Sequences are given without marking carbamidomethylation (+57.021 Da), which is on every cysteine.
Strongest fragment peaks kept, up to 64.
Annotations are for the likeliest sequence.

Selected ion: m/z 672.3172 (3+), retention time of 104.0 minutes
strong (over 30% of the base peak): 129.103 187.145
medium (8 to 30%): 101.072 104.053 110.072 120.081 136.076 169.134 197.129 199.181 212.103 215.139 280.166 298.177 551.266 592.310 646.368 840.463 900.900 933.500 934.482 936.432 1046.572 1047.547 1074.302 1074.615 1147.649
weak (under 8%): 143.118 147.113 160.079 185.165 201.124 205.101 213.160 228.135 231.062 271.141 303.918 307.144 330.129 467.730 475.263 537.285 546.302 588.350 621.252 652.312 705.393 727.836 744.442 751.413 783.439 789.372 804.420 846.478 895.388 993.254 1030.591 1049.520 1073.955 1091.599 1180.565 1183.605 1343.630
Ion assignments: 147.113: y1 +K, 307.144: y2 +C, 551.266: y4 +PF, 652.312: y5 +T, 789.372: y6 +H, 936.432: y7 +F, 1049.520: y8 +I, 1180.565: y9 +M, 1343.630: y10 +Y, 900.900: y14++, 215.139: b2 +TL, 129.103: y1-H2O, 727.836: y11-NH3++, 197.129: b2-H2O, 187.145: a2, 228.135: internal-VQ, 231.062: internal-DD, 330.129: internal-DDV, 101.072: imm Q, 104.053: imm M, 110.072: imm H, 120.081: imm F, 136.076: imm Y
Sequence: TLDDVQYMIFHTPFCK
Confidence in the match: 99%
Elemental formula: C92H135N21O26S2; Matched intensity: 50%; From protein: Hydroxymethylglutaryl-CoA synthase, mitochondrial (Hmgcs2, P54869); Organism: Mus musculus; Cleavage: one end was not made by the enzyme; Order not shown by the fragments: T1-L2, D3-Q6, P13-F14

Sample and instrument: Sample species: Mus musculus. The sample: genotype: wild type; health: healthy. The digesting enzyme was trypsin. Acquisition: HCD on Q Exactive HF-X.